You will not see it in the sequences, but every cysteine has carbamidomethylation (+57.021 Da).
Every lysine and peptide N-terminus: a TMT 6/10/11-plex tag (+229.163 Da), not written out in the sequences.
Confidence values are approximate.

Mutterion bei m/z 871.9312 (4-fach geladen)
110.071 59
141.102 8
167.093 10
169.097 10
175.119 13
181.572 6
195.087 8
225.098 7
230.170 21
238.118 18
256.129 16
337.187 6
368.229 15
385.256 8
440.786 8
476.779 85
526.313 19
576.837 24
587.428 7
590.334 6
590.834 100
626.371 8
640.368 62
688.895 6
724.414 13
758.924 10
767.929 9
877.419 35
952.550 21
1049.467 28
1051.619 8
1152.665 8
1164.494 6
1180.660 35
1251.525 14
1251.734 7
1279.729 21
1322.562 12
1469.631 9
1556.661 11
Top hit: KYSDVEVPASVTGHSFASDGDSGTCSPLR
Conf.: almost certain, 99%
Calculated mass: 3483.6982 Da
Error: -0.7 ppm
Bond coverage: 17 of 28
Source protein: Alpha-adducin (Add1, Q9QYC0)
Species: Mus musculus
Observed mass: 3483.696 Da
Residues the ladder does not order: Y2-D4, V11-H14, G20-D21, S22-S26, P27-L28
Interpreted peaks:
110.071,immonium H
141.102,int(PA-28)
167.093,int(GH-28)
169.097,int(PA)
175.119,y1
195.087,int(GH)
225.098,int(HS)
230.170,tag ion
238.118,int(PAS-18)
256.129,int(PAS)
368.229,y3-17
385.256,y3
476.779,b4^2+
526.313,b5^2+
587.428,b1
590.834,b6^2+
640.368,b7^2+
688.895,b8^2+
724.414,b9^2+
758.924,b10-18^2+
767.929,b10^2+
877.419,y8
952.550,b4
1049.467,y10
1051.619,b5
1152.665,a6
1164.494,y11
1180.660,b6
1251.525,y12
1251.734,a7
1279.729,b7
1322.562,y13
1469.631,y14
1556.661,y15

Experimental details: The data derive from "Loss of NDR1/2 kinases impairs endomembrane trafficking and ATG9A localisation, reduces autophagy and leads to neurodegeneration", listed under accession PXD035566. Taxon: Mus musculus. The sample: strain: C57BL/6J background; material: hippocampus; time: postnatal day 20; extract: total proteome (phospho-enrichment flow-through), high-pH reversed-phase fraction; tmt mix: 5 control and 5 Ndr1/2 double knockout hippocampi; fraction: high-pH fraction 4. The digestion used trypsin. How were the spectra acquired? On Orbitrap Eclipse, using HCD.